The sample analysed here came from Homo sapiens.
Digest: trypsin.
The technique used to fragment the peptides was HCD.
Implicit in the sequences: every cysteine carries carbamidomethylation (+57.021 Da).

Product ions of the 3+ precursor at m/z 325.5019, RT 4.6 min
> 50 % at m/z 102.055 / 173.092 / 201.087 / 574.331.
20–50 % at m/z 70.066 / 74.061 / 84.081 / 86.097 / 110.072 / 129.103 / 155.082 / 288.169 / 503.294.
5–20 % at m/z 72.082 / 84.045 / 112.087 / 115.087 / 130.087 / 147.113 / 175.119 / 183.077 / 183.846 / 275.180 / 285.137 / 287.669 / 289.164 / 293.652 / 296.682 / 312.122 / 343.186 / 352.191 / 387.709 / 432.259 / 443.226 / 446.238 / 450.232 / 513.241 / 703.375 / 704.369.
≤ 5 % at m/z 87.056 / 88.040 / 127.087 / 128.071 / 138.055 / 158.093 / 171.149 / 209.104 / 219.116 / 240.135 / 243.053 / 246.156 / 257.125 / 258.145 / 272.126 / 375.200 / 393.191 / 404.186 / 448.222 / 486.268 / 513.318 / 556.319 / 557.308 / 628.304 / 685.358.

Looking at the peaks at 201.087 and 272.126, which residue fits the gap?
Difference 71.039, in line with alanine (A) (residue mass 71.037).

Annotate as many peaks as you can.
y1 +K = 147.113, y1^2 = 74.061, y3 +RE = 432.259, y4 +A = 503.294, y5 +A = 574.331, y5^2 = 287.669, y6 +E = 703.375, y6^2 = 352.191, y7^2 +A = 387.709, b2 +AE = 201.087, b3 +A = 272.126, y1-H2O = 129.103, y1-NH3 = 130.087, y2-H2O = 258.145, y4-NH3 = 486.268, y5-H2O = 556.319, y5-NH3 = 557.308, y6-H2O = 685.358, y6-H2O^2 = 343.186, y8-H2O^2 = 443.226, b2-H2O = 183.077, a2 = 173.092, E-H2O immonium = 84.045, K-NH3 immonium = 84.081, E immonium = 102.055, R-NH3 immonium = 112.087

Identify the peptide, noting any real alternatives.
AEAEAAREK
Chance of being right: 99%

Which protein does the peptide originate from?
Plectin (PLEC, Q15149), residues 1660 to 1668.

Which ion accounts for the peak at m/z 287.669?
Ion y5^2 is the peak at m/z 287.669: the last 5 residues (AAREK), charge 2+.